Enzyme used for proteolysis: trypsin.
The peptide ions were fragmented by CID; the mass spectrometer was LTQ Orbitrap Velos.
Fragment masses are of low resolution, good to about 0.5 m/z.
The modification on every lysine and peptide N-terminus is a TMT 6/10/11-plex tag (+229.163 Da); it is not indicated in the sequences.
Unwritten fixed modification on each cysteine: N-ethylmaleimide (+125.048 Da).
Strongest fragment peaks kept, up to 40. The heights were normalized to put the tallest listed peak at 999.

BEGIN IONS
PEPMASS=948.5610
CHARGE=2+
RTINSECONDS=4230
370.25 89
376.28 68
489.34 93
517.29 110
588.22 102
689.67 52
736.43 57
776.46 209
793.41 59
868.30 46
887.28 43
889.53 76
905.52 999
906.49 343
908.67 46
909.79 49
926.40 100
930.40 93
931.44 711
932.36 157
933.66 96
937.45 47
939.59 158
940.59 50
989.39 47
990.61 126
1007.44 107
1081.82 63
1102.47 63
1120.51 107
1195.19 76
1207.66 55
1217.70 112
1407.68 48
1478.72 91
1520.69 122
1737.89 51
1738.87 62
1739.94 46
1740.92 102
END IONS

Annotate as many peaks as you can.
376.28 [y1]; 489.34 [y2]; 736.43 [b6]; 776.46 [y5]; 793.41 [b7]; 889.53 [y6]; 939.59 [precursor-H2O^2+]; 989.39 [b9-H2O]; 990.61 [y7]; 1007.44 [b9]; 1102.47 [b10-H2O]; 1120.51 [b10]; 1207.66 [b11]; 1217.70 [y10]; 1407.68 [b13]; 1478.72 [y13]; 1520.69 [b14]

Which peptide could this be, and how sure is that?
TSSSSGGLTISSLLK
Match confidence: secure, 99%
Not ruled out: -

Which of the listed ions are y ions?
y1, y2, y5, y6, y7, y10 and y13.

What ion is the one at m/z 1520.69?
The ion b14 accounts for m/z 1520.69: the first 14 residues (TSSSSGGLTISSLL), charge 1+.

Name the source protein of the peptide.
Vacuolar protein sorting-associated protein 53 homolog (Vps53, Q8CCB4), residues 520 to 534.